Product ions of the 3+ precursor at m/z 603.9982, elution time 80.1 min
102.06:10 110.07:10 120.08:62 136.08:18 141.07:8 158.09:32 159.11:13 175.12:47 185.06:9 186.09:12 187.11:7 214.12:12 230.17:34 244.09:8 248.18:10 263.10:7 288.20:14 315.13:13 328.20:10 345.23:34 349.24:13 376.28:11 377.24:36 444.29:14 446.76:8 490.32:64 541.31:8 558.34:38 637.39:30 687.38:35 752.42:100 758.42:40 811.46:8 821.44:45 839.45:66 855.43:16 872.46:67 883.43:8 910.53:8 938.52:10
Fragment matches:
- b4, 752.42
- y8, 872.46
- b5, 839.45
- b2, 490.32
- Imm-F, 120.08
- y1, 175.12
- b5-H2O, 821.44
- y7, 758.42
- y5, 558.34
- b1, 377.24
- y6, 687.38
- tag ion, 230.17
- y3, 345.23
- y1-NH3, 158.09
- b3, 637.39
- y8-NH3, 855.43
- y4, 444.29
- y2, 288.20
- a1, 349.24
- int(SV-CO), 159.11
- int(NAE), 315.13
- int(VN), 214.12
- int(NA), 186.09
- Imm-E, 102.06
- y3-NH3, 328.20
- b6, 938.52
- y5-NH3, 541.31
- a6, 910.53
- a5, 811.46
- int(EN), 244.09
- int(FD), 263.10
- int(SV), 187.11
Peptide candidates: {"(+229.16)-FLFDSVNAENVGLR": "99%"}
Elemental formula: C79[13C]4H129N20[15N]O24; Theoretical neutral mass: 1808.9624 Da; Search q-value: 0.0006; From protein: Importin-5 (IPO5, A0A669BZD0); Taxon: Oreochromis niloticus; Measured neutral mass: 1808.973 Da; Stretches of unproven order: none

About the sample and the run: Origin (species): Oreochromis niloticus niloticus. Conditions of this sample: fraction: 5. The peptides come from proteins digested with trypsin. Instrument: Q Exactive; fragmentation: HCD.